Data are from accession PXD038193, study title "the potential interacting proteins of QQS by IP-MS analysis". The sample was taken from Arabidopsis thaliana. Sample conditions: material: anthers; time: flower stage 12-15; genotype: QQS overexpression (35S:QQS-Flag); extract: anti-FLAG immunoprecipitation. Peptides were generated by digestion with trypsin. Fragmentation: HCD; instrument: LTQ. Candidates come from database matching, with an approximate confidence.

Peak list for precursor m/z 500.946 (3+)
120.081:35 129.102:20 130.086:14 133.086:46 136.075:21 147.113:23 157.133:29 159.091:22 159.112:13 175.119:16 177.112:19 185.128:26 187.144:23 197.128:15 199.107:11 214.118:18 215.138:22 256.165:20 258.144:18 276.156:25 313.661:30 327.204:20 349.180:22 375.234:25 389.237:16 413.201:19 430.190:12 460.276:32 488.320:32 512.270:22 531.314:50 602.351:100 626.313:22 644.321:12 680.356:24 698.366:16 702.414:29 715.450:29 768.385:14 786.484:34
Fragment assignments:
* 147.113 = y1
* 276.156 = y2
* 389.237 = y3
* 460.276 = y4
* 531.314 = y5
* 602.351 = y6
* 786.484 = y8
* 215.138 = b2
* 644.321 = b6
* 129.102 = y1-H2O
* 130.086 = y1-NH3
* 258.144 = y2-H2O
* 197.128 = b2-H2O
* 626.313 = b6-H2O
* 768.385 = b8-H2O
* 187.144 = a2
* 157.133 = int. AL-CO
* 185.128 = int. AL
* 214.118 = int. AAA
* 256.165 = int. AAL
* 327.204 = int. AALA
* 430.190 = int. TAEQ
Best candidate: LTAEQTAALAAALEK
Assignment confidence: high, 99%
Calculated mass: 1499.8195 Da
Probably mixed in: VPTVDVSVVDLTVR (3+, m/z 500.29): y1 175.119, y3 375.234, y4 488.320, b5 512.270, y6 702.414